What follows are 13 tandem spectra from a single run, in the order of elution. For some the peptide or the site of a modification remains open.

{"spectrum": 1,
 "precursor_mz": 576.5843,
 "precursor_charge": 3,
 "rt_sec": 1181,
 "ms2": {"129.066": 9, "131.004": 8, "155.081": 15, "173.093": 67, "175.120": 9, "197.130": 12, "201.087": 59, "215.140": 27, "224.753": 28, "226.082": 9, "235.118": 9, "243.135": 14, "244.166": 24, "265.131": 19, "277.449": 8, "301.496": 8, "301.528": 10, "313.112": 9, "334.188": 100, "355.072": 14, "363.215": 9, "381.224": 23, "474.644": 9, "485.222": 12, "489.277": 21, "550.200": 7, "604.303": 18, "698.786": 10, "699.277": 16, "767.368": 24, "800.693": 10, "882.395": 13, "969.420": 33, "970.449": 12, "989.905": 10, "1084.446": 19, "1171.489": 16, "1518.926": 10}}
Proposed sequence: AEIENSDSDYDRE[+57.0215]K 45% / AEIENSDSDYDREK[+57.0215] 30%
The doubt is over which residue is modified.
Fragment assignments (best match):
- 489.277: y3
- 604.303: y4
- 767.368: y5
- 882.395: y6
- 969.420: y7
- 485.222: y7++
- 1084.446: y8
- 1171.489: y9
- 201.087: b2
- 698.786: y11-H2O++
- 699.277: y11-NH3++
- 173.093: a2
- 215.140: int(EI-CO)
- 243.135: int(EI)

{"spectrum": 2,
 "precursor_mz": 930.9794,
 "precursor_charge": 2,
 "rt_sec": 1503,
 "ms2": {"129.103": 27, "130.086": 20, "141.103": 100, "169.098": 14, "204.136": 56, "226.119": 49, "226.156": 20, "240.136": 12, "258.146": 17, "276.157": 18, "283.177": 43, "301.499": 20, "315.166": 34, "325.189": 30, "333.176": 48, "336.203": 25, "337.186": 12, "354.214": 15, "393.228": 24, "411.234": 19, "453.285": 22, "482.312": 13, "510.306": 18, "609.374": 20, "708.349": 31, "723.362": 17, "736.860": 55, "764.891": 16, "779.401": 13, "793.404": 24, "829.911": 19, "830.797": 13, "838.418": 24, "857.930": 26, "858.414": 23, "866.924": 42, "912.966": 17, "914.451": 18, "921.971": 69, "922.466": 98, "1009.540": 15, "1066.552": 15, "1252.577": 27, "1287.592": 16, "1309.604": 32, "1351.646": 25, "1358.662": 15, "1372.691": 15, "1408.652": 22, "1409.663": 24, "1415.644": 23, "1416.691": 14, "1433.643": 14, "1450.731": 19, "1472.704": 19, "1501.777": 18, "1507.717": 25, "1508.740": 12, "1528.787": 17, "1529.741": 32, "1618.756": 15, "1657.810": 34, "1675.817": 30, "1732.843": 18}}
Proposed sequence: unidentified

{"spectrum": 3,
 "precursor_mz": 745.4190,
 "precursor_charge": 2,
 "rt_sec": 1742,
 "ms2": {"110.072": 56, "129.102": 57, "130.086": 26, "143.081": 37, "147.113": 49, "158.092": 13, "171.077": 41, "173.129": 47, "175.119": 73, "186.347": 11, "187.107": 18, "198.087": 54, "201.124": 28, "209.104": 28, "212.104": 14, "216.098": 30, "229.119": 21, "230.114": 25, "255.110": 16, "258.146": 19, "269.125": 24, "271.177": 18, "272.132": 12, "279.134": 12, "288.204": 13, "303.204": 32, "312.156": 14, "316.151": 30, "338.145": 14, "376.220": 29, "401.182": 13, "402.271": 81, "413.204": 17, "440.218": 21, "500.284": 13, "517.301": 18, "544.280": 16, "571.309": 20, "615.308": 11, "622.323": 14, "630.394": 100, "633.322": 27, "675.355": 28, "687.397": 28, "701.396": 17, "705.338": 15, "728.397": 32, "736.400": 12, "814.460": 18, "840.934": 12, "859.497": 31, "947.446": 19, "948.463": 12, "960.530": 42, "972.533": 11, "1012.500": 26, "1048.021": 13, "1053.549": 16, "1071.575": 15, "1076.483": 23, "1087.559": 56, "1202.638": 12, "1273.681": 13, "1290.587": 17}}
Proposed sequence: DRFAGKPTVDVGVK as its M+1 isotope 99%
Chemical formula: C66H109N19O20
Fragment assignments:
- 147.113: y1
- 303.204: y3
- 402.271: y4
- 517.301: y5
- 814.460: y8
- 687.397: y13++
- 272.132: b2
- 675.355: b6
- 972.533: b9
- 1087.559: b10
- 544.280: b10++
- 622.323: b12++
- 129.102: y1-H2O
- 130.086: y1-NH3
- 255.110: b2-NH3
- 736.400: precursor-NH3++
- 316.151: int(TVD)
- 413.204: int(PTVD)

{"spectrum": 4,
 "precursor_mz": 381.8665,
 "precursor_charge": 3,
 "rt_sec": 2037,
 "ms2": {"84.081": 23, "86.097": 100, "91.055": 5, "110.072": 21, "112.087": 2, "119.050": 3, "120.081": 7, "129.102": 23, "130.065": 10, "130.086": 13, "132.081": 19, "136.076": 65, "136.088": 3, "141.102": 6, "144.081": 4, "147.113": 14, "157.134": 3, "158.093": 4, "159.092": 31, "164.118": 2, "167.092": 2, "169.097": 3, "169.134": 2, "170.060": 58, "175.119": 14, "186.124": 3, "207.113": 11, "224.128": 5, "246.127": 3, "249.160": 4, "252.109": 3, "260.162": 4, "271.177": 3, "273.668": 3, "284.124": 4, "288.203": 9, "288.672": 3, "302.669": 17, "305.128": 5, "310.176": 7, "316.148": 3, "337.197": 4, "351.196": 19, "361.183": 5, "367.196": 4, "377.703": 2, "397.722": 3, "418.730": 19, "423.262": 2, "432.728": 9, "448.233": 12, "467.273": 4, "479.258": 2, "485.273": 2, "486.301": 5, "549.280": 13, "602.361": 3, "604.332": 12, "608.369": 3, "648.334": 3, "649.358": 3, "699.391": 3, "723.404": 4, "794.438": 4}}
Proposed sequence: WYADK[+57.0215]LYK 70%
Fragment assignments:
- 147.113: y1
- 310.176: y2
- 423.262: y3
- 608.369: y4
- 723.404: y5
- 794.438: y6
- 397.722: y6++
- 479.258: y7++
- 129.102: y1-H2O
- 130.086: y1-NH3
- 485.273: int(ADK[+57.0215]L)
- 84.081: imm(K-NH3)
- 86.097: imm(L/I)
- 136.076: imm(Y)
- 159.092: imm(W)

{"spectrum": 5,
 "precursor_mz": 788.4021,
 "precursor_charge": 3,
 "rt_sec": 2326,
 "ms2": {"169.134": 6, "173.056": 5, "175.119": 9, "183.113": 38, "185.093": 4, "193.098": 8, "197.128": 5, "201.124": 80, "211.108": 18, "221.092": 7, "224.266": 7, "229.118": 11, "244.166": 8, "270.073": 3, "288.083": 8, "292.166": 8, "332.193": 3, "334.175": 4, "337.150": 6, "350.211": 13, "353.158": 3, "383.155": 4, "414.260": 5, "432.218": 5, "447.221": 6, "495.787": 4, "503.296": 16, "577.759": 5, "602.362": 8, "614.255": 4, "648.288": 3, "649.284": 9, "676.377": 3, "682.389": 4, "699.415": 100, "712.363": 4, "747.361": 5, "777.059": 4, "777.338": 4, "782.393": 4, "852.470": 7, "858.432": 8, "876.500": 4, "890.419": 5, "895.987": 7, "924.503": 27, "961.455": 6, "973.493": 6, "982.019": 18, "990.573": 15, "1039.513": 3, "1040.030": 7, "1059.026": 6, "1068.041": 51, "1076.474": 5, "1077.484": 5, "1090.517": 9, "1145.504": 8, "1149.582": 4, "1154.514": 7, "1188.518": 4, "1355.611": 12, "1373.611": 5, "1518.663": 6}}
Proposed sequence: no confident match

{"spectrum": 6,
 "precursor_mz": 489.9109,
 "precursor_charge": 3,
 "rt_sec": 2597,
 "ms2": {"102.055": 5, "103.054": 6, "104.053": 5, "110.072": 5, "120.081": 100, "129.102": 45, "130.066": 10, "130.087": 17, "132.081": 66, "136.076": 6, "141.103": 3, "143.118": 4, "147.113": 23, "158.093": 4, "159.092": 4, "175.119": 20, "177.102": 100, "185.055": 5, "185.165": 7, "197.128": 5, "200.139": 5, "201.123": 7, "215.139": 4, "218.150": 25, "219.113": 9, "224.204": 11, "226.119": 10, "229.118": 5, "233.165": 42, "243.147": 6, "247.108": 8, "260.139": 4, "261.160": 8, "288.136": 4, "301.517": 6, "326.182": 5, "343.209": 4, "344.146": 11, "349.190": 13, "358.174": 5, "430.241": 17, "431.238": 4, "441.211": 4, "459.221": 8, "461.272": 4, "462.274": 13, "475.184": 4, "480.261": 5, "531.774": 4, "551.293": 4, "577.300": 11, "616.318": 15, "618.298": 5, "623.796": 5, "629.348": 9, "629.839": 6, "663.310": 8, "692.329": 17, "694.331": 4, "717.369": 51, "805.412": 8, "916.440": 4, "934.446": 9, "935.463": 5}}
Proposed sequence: [+57.0215]-FSNKEIDDLMAK 70%
Fragment assignments:
- 147.113: y1
- 218.150: y2
- 349.190: y3
- 462.274: y4
- 577.300: y5
- 692.329: y6
- 805.412: y7
- 934.446: y8
- 531.774: y9++
- 663.310: b5
- 129.102: y1-H2O
- 130.087: y1-NH3
- 200.139: y2-H2O
- 201.123: y2-NH3
- 916.440: y8-H2O
- 459.221: y8-NH3++
- 623.796: y11-NH3++
- 177.102: a1
- 229.118: int(ID)
- 243.147: int(NK)
- 344.146: int(IDD)
- 475.184: int(DDLM)
- 102.055: imm(E)
- 104.053: imm(M)
- 120.081: imm(F)

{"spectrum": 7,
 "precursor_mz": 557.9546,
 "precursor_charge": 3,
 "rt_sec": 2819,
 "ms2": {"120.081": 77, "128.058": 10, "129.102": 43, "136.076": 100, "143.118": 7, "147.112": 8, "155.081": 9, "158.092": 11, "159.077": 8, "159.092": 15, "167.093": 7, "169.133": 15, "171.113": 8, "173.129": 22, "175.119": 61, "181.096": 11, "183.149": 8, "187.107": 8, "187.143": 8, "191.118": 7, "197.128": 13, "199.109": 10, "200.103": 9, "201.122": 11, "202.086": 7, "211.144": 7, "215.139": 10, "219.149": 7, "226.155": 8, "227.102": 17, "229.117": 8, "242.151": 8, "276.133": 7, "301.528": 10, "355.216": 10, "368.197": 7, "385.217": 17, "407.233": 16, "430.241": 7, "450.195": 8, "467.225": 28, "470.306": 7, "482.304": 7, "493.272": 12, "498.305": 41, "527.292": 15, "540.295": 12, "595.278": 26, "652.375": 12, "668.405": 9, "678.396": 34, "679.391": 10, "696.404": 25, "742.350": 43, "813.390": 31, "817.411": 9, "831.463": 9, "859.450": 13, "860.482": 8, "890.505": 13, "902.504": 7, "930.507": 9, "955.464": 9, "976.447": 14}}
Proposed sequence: RVD[+14.0157]LPTYAFQYER 65% / R[+14.0157]VDLPTYAFQYER 25%
The doubt is over which residue is modified.
Fragment assignments (best match):
- 175.119: y1
- 467.225: y3
- 595.278: y4
- 742.350: y5
- 813.390: y6
- 976.447: y7
- 385.217: b3
- 498.305: b4
- 696.404: b6
- 430.241: b7++
- 930.507: b8
- 158.092: y1-NH3
- 450.195: y3-NH3
- 120.081: b2-NH3++
- 368.197: b3-NH3
- 678.396: b6-H2O
- 679.391: b6-NH3
- 470.306: a4
- 668.405: a6
- 902.504: a8
- 171.113: int(PT-CO)
- 181.096: int(PT-H2O)
- 183.149: int(LP-CO)
- 199.109: int(PT)
- 201.122: int(VD[+14.0157]-CO)
- 211.144: int(LP)
- 229.117: int(VD[+14.0157])
- 276.133: int(FQ)
- 136.076: imm(Y)

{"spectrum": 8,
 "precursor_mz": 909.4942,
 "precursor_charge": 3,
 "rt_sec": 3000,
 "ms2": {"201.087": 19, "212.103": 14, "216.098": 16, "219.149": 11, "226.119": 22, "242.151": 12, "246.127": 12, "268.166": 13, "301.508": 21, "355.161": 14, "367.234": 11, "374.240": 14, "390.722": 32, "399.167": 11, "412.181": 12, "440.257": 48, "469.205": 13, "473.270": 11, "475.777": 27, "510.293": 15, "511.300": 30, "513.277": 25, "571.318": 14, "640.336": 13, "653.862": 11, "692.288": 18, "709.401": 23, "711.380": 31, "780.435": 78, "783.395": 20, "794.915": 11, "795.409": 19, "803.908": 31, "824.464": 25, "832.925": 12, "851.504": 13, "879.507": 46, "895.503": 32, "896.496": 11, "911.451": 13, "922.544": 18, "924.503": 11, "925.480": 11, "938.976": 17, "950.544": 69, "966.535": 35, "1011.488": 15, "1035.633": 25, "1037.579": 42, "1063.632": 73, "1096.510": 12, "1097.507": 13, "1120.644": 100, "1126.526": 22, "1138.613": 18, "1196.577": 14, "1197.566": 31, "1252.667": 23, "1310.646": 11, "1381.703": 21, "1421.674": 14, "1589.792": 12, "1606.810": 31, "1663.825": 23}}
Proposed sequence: [+57.0215]-RIGEPVAVALGPGAENTAAALAEHGAVK 70%
Fragment assignments:
- 374.240: y4
- 511.300: y5
- 640.336: y6
- 711.380: y7
- 824.464: y8
- 895.503: y9
- 966.535: y10
- 1037.579: y11
- 1138.613: y12
- 1252.667: y13
- 1381.703: y14
- 1606.810: y17
- 803.908: y17++
- 1663.825: y18
- 513.277: b4
- 709.401: b6
- 780.435: b7
- 390.722: b7++
- 879.507: b8
- 440.257: b8++
- 950.544: b9
- 475.777: b9++
- 1063.632: b10
- 1120.644: b11
- 794.915: b16++
- 510.293: y11-H2O++
- 1589.792: y17-NH3
- 795.409: y17-NH3++
- 922.544: a9
- 1035.633: a10
- 201.087: int(AE)
- 212.103: int(GPG)
- 216.098: int(NT)
- 226.119: int(PGA)
- 242.151: int(AVA)
- 268.166: int(PVA)
- 355.161: int(PGAE)
- 367.234: int(PVAV)
- 469.205: int(PGAEN)

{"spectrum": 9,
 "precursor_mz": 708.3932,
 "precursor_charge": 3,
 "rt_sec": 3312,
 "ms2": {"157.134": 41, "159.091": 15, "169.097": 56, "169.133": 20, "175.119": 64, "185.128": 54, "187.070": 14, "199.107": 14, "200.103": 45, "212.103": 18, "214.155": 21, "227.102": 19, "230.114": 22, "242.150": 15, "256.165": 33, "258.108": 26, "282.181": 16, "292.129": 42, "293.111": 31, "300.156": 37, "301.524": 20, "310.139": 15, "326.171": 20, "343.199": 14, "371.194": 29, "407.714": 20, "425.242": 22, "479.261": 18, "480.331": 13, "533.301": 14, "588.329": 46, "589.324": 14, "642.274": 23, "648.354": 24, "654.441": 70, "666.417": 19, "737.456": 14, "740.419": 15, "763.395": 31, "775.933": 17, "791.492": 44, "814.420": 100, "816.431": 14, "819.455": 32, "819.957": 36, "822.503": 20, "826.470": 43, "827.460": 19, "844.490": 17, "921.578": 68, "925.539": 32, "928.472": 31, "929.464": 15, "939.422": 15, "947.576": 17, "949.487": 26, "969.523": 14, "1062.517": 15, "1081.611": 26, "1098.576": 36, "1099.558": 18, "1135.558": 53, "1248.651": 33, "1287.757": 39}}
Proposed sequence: KVQELLDVVGLNPEYIHR as its M+1 isotope 80% / KVQELLDVVGLN[+0.9840]PEYIHR 10%
The 1 Da shift has two readings: isotope or deamidation.
Fragment assignments (best match):
- 175.119: y1
- 588.329: y4
- 814.420: y6
- 407.714: y6++
- 928.472: y7
- 1098.576: y9
- 819.455: y14++
- 826.470: b7
- 925.539: b8
- 1081.611: b10
- 256.165: int(VVG)
- 371.194: int(QEL)
- 819.957: y14++ 13C

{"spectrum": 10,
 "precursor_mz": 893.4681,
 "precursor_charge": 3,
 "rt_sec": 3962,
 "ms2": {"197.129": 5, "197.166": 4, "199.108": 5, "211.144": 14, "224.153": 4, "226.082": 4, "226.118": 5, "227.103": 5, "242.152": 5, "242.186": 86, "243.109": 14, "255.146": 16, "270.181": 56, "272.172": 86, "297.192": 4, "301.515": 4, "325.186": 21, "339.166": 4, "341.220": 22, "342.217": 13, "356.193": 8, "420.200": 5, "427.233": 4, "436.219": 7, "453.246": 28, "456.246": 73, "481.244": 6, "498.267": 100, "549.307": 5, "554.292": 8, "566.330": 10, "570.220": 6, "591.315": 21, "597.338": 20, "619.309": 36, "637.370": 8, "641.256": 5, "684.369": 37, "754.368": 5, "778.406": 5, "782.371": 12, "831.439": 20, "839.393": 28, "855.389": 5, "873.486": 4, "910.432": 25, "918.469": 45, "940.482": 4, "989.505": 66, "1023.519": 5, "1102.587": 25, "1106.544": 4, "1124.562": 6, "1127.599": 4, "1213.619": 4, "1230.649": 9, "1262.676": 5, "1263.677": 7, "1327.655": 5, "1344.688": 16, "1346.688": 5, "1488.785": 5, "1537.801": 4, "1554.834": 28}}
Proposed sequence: [+57.0215]-IVADYYGALTPINQLASFSVPEPR 75%
Fragment assignments:
- 272.172: y2
- 498.267: y4
- 597.338: y5
- 684.369: y6
- 831.439: y7
- 918.469: y8
- 989.505: y9
- 1102.587: y10
- 1230.649: y11
- 1344.688: y12
- 1554.834: y14
- 270.181: b2
- 341.220: b3
- 456.246: b4
- 619.309: b5
- 782.371: b6
- 839.393: b7
- 910.432: b8
- 1023.519: b9
- 1124.562: b10
- 255.146: y2-NH3
- 481.244: y4-NH3
- 1213.619: y11-NH3
- 1327.655: y12-NH3
- 1537.801: y14-NH3
- 1106.544: b10-H2O
- 242.186: a2
- 591.315: a5
- 197.129: int(VP)
- 199.108: int(TP)
- 211.144: int(PI)
- 227.103: int(PE)
- 242.152: int(QL)
- 243.109: int(NQ)
- 325.186: int(PIN)
- 356.193: int(INQ)
- 427.233: int(NQLA)
- 453.246: int(PINQ)
- 566.330: int(PINQL)
- 637.370: int(PINQLA)

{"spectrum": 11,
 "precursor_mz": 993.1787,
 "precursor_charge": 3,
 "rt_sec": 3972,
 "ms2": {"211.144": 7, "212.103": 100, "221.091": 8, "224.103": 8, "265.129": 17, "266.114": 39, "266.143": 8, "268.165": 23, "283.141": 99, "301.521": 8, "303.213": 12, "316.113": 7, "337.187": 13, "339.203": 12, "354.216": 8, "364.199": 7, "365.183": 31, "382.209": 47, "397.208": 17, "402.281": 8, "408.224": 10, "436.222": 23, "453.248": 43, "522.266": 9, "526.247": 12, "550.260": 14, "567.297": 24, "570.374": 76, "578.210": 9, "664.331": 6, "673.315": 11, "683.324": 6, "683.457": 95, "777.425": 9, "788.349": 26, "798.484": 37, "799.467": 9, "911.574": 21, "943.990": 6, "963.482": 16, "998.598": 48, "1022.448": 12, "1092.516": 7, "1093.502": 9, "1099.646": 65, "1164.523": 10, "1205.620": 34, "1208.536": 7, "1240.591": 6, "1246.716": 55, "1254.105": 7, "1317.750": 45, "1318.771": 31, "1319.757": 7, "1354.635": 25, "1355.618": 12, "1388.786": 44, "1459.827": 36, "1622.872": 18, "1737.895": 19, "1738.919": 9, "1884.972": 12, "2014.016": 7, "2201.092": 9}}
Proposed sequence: NPAVANPLGEEFDYAAAFTSLDLPAVKR as its M+1 isotope 99%
Chemical formula: C135H206N34O42
Fragment assignments:
- 303.213: y2
- 402.281: y3
- 570.374: y5
- 683.457: y6
- 798.484: y7
- 911.574: y8
- 998.598: y9
- 1099.646: y10
- 1246.716: y11
- 1317.750: y12
- 1388.786: y13
- 1459.827: y14
- 1622.872: y15
- 1737.895: y16
- 1884.972: y17
- 2014.016: y18
- 1205.620: y22++
- 212.103: b2
- 283.141: b3
- 382.209: b4
- 453.248: b5
- 567.297: b6
- 664.331: b7
- 777.425: b8
- 963.482: b10
- 1092.516: b11
- 1354.635: b13
- 265.129: b3-H2O
- 266.114: b3-NH3
- 364.199: b4-H2O
- 365.183: b4-NH3
- 436.222: b5-NH3
- 550.260: b6-NH3
- 354.216: a4
- 211.144: int(PL)
- 268.165: int(PAV)
- 316.113: int(GEE)
- 339.203: int(PAVA)
- 397.208: int(PLGE)
- 526.247: int(PLGEE)
- 673.315: int(PLGEEF)

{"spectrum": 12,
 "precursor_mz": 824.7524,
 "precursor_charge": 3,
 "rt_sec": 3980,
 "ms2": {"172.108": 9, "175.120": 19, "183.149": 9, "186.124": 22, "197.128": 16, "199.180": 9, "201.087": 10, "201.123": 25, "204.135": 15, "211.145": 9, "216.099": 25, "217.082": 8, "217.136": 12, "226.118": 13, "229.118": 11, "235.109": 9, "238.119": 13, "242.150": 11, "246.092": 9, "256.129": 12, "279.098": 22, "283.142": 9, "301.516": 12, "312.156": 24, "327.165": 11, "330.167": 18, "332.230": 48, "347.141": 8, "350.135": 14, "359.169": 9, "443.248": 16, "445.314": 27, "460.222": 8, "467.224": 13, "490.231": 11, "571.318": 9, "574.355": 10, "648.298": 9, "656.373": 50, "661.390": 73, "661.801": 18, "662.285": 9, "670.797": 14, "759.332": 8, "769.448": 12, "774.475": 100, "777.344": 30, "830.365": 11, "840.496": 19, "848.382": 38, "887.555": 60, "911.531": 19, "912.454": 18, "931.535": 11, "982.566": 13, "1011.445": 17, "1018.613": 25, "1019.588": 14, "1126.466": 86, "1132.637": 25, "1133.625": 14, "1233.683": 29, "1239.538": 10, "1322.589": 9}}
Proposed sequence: APGTYSAEAYDITNMIISEIKK[+57.0215] 70% / APGTYSAEAYDITNMIISEIK[+57.0215]K 5%
The doubt is over which residue is modified.
Fragment assignments (best match):
- 204.135: y1
- 332.230: y2
- 445.314: y3
- 574.355: y4
- 661.390: y5
- 774.475: y6
- 887.555: y7
- 1018.613: y8
- 1132.637: y9
- 1233.683: y10
- 226.118: b3
- 327.165: b4
- 490.231: b5
- 648.298: b7
- 777.344: b8
- 848.382: b9
- 1011.445: b10
- 1126.466: b11
- 1239.538: b12
- 186.124: y1-H2O
- 759.332: b8-H2O
- 830.365: b9-H2O
- 1322.589: b13-H2O
- 201.087: int(AE)
- 201.123: int(IS)
- 216.099: int(TN)
- 217.082: int(SE)
- 229.118: int(DI)
- 235.109: int(AY)
- 238.119: int(PGT-H2O)
- 246.092: int(NM)
- 256.129: int(PGT)
- 279.098: int(YD)
- 312.156: int(DIT-H2O)
- 330.167: int(DIT)
- 347.141: int(TNM)
- 350.135: int(AYD)
- 443.248: int(IISE)
- 460.222: int(ITNM)

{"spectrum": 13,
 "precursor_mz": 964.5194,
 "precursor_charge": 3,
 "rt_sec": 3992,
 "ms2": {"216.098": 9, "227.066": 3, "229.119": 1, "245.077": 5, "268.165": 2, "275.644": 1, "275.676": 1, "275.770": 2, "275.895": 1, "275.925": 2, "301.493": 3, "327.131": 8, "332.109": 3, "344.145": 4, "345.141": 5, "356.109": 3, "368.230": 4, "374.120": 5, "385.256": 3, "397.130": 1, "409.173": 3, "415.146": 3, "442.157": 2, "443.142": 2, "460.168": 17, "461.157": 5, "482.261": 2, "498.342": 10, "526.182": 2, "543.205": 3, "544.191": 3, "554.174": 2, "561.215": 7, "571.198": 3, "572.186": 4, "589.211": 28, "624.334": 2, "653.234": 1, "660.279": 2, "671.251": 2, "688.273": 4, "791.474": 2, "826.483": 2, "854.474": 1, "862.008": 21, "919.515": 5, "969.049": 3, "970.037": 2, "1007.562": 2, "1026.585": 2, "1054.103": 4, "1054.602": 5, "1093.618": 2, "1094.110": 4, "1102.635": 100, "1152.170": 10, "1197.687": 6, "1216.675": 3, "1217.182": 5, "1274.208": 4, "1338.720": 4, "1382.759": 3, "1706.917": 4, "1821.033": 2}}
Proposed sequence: [+57.0215]-ASEDEVPGLVDAAINRPFALAAELPLR 55%
Fragment assignments:
- 385.256: y3
- 498.342: y4
- 1197.687: y11
- 826.483: y15++
- 862.008: y16++
- 919.515: y17++
- 969.049: y18++
- 1054.103: y20++
- 1102.635: y21++
- 1152.170: y22++
- 1216.675: y23++
- 1274.208: y24++
- 1338.720: y25++
- 216.098: b2
- 345.141: b3
- 460.168: b4
- 589.211: b5
- 688.273: b6
- 368.230: y3-NH3
- 1821.033: y17-NH3
- 1093.618: y21-H2O++
- 1094.110: y21-NH3++
- 327.131: b3-H2O
- 442.157: b4-H2O
- 571.198: b5-H2O
- 561.215: a5
- 227.066: int(ED-H2O)
- 229.119: int(EV)
- 245.077: int(ED)
- 268.165: int(PGL)
- 332.109: int(SED)
- 344.145: int(DEV)
- 356.109: int(EDE-H2O)
- 374.120: int(EDE)
- 482.261: int(PGLVD)
- 1054.602: y20++ 13C
- 1217.182: y23++ 13C

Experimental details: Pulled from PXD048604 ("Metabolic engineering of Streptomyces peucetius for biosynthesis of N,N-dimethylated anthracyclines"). The sample was prepared from Streptomyces peucetius subsp. caesius. Biomass lysed in SDS buffer, chloroform-methanol precipitation, RapiGest, DTT/iodoacetamide, trypsin digestion, StageTip C18 desalting; nanoLC (HSS T3 C18) on Q Exactive HF, positive DDA, MaxQuant LFQ. Proteolysis was carried out with trypsin. Instrument: Q Exactive HF (fragmentation by HCD).